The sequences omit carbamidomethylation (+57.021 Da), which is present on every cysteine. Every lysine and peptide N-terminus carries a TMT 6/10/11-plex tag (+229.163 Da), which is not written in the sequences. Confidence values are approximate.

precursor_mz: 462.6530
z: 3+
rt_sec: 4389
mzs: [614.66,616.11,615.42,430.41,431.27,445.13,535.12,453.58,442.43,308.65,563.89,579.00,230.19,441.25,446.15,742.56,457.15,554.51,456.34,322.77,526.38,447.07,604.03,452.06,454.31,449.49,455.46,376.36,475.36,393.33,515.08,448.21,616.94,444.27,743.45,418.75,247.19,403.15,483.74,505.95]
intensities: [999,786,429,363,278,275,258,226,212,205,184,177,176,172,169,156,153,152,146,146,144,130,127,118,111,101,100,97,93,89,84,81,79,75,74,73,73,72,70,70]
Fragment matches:
* 376.36 = y1+ +K
* 475.36 = y2+ +V
* 742.56 = y5+ +PGL
* 322.77 = b2++ +GK
* 456.34 = b5++ +PGL
* 505.95 = b6++ +V
* 743.45 = y5+ 13C
Top candidate: GKPGLVK - 80%

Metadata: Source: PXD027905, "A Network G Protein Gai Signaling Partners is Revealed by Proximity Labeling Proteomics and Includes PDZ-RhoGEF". organism=Homo sapiens. Reduction with DTT, chloroacetamide alkylation, trypsin digestion, C18 desalting, TMT10plex labeling, pooled, high-pH reversed-phase fractionation into 8 fractions; nano-LC C18 50 cm, Orbitrap Fusion, multinotch SPS-MS3 quantitation. Digestion protease: trypsin. Fragmentation by CID; spectra measured on Orbitrap Fusion. Fragment m/z values are accurate only to about 0.5.